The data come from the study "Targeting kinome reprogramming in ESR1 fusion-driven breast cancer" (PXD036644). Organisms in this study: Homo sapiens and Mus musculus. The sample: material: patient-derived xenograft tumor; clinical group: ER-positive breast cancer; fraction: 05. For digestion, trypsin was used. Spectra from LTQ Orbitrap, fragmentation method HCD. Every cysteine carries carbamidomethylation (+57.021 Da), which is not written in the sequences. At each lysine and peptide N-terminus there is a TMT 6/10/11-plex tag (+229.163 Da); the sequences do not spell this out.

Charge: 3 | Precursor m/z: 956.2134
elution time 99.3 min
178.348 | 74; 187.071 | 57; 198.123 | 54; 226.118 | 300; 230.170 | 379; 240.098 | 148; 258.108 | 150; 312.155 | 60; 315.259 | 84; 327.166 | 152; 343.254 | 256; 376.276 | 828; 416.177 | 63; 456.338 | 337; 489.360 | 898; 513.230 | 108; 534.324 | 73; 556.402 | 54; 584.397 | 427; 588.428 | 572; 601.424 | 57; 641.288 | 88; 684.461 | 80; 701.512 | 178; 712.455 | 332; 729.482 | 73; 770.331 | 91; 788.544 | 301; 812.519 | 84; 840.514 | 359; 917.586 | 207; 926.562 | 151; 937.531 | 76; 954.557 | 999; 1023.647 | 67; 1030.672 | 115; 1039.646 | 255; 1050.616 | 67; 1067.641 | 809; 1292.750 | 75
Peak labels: 954.557 b6; 489.360 y2; 376.276 y1; 1067.641 b7; 588.428 y3; 584.397 b3; 230.170 tag ion; 840.514 b5; 456.338 b2; 712.455 b4; 788.544 y5; 226.118 internal PQ; 343.254 b1; 1039.646 a7; 917.586 y6; 701.512 y4; 327.166 internal PQT; 926.562 a6; 258.108 internal EQ; 240.098 internal EQ-H2O; 1030.672 y7; 513.230 internal PQTGE; 641.288 internal PQTGEQ; 812.519 a5; 315.259 a1; 684.461 a4; 937.531 b6-NH3; 1292.750 b9; 1050.616 b7-NH3; 416.177 internal QTGE; 187.071 internal GE; 198.123 internal PQ-CO; 556.402 a3
Likeliest peptide: LLQQQNLPQTGEQELESLVLK (very strong, 99%)
Intensity explained: 95%
Cleavages seen: 15 of 20
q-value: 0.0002
Protein match: Phosphatidylinositol 3,4,5-trisphosphate 5-phosphatase 2 (INPPL1, O15357)
Position in protein: 247-267
Precursor neutral mass: 2865.618 Da